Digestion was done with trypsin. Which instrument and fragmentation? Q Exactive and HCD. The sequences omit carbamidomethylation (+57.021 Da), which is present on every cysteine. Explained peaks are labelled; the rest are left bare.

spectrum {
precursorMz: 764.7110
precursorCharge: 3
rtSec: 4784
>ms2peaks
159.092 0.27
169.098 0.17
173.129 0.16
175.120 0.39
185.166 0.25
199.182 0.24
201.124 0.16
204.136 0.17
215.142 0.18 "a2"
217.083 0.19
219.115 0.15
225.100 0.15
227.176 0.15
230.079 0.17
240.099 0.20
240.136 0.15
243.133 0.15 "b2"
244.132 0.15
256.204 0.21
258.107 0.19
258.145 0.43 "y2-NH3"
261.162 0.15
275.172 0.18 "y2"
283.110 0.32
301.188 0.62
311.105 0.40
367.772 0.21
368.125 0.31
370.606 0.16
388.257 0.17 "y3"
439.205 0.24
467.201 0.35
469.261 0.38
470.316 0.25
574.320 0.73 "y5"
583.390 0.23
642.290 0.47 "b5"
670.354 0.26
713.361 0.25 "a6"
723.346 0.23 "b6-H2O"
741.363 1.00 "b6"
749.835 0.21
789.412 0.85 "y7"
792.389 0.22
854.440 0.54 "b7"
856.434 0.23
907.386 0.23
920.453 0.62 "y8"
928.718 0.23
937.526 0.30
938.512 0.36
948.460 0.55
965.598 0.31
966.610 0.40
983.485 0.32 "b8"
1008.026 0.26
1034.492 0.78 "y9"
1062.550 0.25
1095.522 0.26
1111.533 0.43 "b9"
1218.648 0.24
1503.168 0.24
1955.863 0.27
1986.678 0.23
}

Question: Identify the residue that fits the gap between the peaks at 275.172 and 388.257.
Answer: Measured gap 113.085 versus residue mass 113.084: a match to leucine or isoleucine (L/I).

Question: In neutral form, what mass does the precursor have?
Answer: M = (m/z − 1.00728) × 3 = 2291.111 Da.

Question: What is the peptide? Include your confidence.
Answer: EIHDFVLEQFNMSQGELQK (99%)

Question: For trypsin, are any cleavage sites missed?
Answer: Zero missed sites.

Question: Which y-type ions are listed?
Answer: y2, y3, y5, y7, y8 and y9.

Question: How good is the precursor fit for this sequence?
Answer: The theoretical value, m/z 764.7037, yields a relative error of +9.6 ppm.